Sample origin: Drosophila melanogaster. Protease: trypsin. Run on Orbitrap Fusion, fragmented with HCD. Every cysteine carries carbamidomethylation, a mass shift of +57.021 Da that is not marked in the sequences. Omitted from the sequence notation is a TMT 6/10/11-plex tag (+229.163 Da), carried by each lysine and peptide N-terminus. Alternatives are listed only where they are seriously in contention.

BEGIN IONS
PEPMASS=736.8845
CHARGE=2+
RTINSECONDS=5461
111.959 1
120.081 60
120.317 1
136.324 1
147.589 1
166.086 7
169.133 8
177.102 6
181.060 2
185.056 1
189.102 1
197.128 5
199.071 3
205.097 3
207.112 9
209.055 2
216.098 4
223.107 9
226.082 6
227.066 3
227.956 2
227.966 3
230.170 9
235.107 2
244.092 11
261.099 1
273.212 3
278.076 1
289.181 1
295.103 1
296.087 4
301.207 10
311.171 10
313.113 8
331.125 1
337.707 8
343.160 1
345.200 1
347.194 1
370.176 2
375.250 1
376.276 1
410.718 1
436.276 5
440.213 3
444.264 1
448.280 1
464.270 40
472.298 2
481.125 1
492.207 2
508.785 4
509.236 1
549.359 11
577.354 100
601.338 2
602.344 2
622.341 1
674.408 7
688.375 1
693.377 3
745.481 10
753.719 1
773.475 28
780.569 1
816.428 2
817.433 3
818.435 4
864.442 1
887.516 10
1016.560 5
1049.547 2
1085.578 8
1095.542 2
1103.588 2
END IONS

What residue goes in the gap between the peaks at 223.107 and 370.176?
Observed difference: 147.069. Matching residue: phenylalanine (F). Residue mass: 147.068.

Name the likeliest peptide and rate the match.
AYLPVNESFGF (99%)

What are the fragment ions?
| m/z | ion |
|---|---|
| 120.081 | immonium F |
| 166.086 | y1 |
| 169.133 | internal PV-28 |
| 197.128 | internal PV |
| 205.097 | y2-18 |
| 207.112 | internal SF-28 |
| 216.098 | internal NE-28 |
| 223.107 | y2 |
| 226.082 | internal NE-18 |
| 230.170 | whole tag |
| 235.107 | internal SF |
| 244.092 | internal NE |
| 273.212 | a1 |
| 301.207 | b1 |
| 311.171 | internal PVN |
| 313.113 | internal NES-18 |
| 331.125 | internal NES |
| 343.160 | internal VNE |
| 370.176 | y3 |
| 436.276 | a2 |
| 440.213 | internal PVNE |
| 464.270 | b2 |
| 549.359 | a3 |
| 577.354 | b3 |
| 674.408 | b4 |
| 745.481 | a5 |
| 773.475 | b5 |
| 887.516 | b6 |
| 1016.560 | b7 |
| 1085.578 | b8-18 |
| 1103.588 | b8 |

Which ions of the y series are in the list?
y1, y2 and y3.

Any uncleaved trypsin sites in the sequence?
No, none.